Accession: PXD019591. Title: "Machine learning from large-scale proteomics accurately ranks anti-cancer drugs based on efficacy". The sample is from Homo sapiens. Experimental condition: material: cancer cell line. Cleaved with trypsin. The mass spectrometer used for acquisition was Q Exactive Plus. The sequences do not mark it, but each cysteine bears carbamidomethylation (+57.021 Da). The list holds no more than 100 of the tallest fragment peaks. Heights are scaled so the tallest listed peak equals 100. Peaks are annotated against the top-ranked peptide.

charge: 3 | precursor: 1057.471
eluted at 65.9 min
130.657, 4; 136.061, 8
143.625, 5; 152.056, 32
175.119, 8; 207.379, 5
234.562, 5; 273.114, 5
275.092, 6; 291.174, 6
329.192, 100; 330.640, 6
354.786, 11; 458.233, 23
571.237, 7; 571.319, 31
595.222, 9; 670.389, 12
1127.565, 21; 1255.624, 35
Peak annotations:
- y1 +R, 175.119
- y3 +PG, 329.192
- y4 +E, 458.233
- y5 +L, 571.319
- y6 +V, 670.389
- y10, 1127.565
- y12 +GA, 1255.624
- b5, 595.222
Rank 1: RES(+79.97)AAS(+79.97)GLGGLLEEEGAGAGAAQEEVLEPGR (0.90)
Mods: phosphorylation on S3 and phosphorylation on S6
Chemical formula: C124H206N38O55P2
Monoisotopic mass: 3169.3966 Da
Share of listed intensity explained: 71%
Backbone bonds with an ion: 8 of 30
Protein match: 182 kDa tankyrase-1-binding protein (TNKS1BP1, Q9C0C2)
Observed mass: 3169.391 Da